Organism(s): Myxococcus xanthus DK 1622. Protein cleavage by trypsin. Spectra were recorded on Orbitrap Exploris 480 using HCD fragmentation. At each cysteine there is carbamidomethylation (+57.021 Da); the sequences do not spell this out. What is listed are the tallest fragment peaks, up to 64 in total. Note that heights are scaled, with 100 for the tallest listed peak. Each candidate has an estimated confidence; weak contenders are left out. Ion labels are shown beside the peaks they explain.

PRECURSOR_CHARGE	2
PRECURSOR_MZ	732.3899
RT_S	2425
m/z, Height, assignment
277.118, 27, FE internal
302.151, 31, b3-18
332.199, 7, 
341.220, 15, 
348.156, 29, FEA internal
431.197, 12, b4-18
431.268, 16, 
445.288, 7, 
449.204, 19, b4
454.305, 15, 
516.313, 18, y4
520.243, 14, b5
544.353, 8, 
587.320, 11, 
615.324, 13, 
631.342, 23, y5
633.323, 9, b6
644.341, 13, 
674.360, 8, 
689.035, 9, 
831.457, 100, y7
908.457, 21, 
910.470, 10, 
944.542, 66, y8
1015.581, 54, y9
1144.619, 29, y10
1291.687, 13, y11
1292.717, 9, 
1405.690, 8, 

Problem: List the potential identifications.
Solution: ATFEALVTDLIDR - 99%

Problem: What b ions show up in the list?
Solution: b4, b5 and b6.